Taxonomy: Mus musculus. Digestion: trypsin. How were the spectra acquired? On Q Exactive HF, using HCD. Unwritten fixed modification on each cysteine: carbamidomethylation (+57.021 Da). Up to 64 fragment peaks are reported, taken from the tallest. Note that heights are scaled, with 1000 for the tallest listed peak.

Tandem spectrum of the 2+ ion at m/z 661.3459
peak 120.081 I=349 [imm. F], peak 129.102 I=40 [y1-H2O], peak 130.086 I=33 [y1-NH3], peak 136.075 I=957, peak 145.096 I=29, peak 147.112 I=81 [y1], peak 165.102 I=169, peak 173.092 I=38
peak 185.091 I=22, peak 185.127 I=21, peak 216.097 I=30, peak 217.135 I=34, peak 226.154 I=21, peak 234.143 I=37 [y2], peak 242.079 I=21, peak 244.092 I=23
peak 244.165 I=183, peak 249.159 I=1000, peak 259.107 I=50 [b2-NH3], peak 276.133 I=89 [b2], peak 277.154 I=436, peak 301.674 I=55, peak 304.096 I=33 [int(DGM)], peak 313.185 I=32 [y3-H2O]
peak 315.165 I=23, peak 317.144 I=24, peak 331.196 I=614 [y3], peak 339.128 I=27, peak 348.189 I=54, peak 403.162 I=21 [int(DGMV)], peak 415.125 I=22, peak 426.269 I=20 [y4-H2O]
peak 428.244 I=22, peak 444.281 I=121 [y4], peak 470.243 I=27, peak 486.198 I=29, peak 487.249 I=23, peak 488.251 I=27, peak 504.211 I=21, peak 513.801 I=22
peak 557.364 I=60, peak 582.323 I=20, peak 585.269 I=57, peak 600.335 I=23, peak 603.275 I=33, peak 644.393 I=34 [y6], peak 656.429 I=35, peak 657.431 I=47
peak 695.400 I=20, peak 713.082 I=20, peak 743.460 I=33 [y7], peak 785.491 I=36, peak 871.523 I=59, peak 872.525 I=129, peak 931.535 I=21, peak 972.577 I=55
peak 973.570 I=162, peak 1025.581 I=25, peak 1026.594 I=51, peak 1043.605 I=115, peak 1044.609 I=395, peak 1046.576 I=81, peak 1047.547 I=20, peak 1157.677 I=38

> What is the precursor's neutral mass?
It is 1320.677 Da, since (m/z − 1.00728) × 2 gives that value.

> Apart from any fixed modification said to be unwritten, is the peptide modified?
No reportable modification.

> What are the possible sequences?
FQDGMVTVIPSK
Probability: 99%